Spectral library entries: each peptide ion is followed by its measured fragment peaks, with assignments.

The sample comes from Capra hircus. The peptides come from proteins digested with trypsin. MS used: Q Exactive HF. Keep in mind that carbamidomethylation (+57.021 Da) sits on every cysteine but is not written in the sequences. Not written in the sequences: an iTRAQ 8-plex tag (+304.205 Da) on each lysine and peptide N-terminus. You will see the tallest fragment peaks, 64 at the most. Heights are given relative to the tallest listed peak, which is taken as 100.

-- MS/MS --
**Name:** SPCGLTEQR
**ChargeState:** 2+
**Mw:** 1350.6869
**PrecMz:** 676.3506
101.071(5) Imm-Q; 112.087(12) Imm-R-NH3; 133.043(7) Imm-C(cam); 141.092(7); 145.100(12); 147.109(6)
149.117(7); 157.097(7); 158.093(10) y1-NH3; 159.105(6); 163.111(10); 171.344(5)
175.119(47) y1; 201.181(21); 203.184(12); 205.190(9); 219.192(13); 227.427(7)
258.092(6); 268.141(6); 272.136(8); 286.152(8) y2-NH3; 303.178(51) y2; 315.115(13) int. PCG
346.178(6); 362.228(9); 364.249(6) a1; 374.171(11); 374.231(41); 392.240(46) b1
400.200(7); 428.197(10) int. PCGL; 432.217(6) y3; 487.237(6); 511.232(5); 515.234(6)
529.239(5); 533.270(6) y4; 588.342(6); 658.278(5); 667.342(8) p-H2O^2; 703.373(24) y6
706.352(7) b4; 764.286(8); 851.329(14); 863.402(19) y7; 943.427(14) y8-NH3; 946.400(8)
960.456(93) y8; 964.396(7); 978.466(9); 1003.475(7); 1017.484(8); 1047.489(100)
1133.501(5); 1138.511(8); 1174.508(6); 1185.553(6); 1187.607(6); 1191.570(8)
1192.549(7); 1203.601(8); 1205.578(14); 1209.552(45)
Probability: 0.99